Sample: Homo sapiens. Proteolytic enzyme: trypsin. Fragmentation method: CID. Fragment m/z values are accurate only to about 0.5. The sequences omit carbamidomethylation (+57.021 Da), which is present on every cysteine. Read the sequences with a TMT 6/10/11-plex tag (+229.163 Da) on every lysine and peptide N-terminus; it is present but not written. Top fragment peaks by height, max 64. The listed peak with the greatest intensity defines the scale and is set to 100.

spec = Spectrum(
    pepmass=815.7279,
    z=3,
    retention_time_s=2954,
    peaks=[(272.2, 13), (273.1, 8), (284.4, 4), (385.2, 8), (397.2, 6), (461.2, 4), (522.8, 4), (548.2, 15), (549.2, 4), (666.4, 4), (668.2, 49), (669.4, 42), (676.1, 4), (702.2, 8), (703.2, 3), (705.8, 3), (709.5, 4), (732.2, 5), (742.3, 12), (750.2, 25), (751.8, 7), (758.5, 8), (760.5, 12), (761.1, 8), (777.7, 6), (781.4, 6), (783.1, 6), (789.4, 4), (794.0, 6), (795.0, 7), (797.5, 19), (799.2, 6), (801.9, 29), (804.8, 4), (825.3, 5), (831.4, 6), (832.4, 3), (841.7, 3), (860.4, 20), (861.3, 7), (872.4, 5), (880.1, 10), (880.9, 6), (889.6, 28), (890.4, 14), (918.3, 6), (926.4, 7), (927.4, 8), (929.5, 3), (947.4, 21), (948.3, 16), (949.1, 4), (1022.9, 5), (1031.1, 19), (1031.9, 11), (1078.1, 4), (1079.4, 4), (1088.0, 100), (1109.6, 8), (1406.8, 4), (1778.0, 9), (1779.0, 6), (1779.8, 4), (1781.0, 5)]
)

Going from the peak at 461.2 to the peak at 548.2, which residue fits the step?
With a residue mass of 87.0, serine (S) matches the gap of 87.0.

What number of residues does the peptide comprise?
A total of 20 residues.

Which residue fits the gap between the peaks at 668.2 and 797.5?
Gap of 129.3 observed, consistent with residue mass 129.0 for glutamate (E).

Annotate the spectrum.
668.2 y5 | 889.6 b15^2 | 750.2 y12^2 | 947.4 b8 | 860.4 b7 | 1031.1 b17^2 | 797.5 y6 | 548.2 b4 | 272.2 y2 | 760.5 b13^2 | 1778.0 b15 | 385.2 y3 | 926.4 y7 | 861.3 b7 isotope | 1779.0 b15 isotope | 732.2 b6 | 549.2 b4 isotope | 461.2 b3

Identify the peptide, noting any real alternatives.
SGSSPSQSPCSDLEEPWLPR
How sure: 99%
Other contenders: n/a

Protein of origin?
NHS-like protein 1 (NHSL1, Q5SYE7), residues 720 to 739.

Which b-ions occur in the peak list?
b3, b4, b6, b7, b8, b13, b15 and b17.